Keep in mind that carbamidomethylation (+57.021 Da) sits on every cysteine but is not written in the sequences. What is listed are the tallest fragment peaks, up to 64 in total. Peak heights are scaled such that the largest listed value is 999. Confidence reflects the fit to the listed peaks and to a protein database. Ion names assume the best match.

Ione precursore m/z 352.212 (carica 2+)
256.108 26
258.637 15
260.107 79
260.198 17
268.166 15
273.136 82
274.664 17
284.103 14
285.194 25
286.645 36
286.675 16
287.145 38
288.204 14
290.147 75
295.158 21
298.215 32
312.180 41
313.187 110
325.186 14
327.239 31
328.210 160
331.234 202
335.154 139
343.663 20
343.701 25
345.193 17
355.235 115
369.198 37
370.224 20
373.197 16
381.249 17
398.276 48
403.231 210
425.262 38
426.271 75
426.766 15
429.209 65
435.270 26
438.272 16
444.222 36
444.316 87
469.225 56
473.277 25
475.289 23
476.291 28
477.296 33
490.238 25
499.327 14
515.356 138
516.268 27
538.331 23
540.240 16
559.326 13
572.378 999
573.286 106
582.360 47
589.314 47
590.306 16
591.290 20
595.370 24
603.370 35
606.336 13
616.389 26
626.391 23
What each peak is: y(3) (331.23), y(4) (444.32), y(5) (515.36), y(6) (572.38), b(3) (260.11), p-NH3(2+) (343.70), AIL internal (298.22), GAIL internal (355.24)
Putative peptide: MGAILAK (confidence 0.85)
Monoisotopic mass: 702.4098 Da | Intensity explained: 43% | Bond coverage: 4 of 6 | Species: Myxococcus xanthus | Neutral mass: 702.409 Da | Stretches of unproven order: L5-K7

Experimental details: The sample was prepared from Myxococcus xanthus DK 1622. Sample conditions: strain: DK1622 background; material: cells. Enzyme: trypsin. The spectra come from Orbitrap Exploris 480, and fragmentation was by HCD.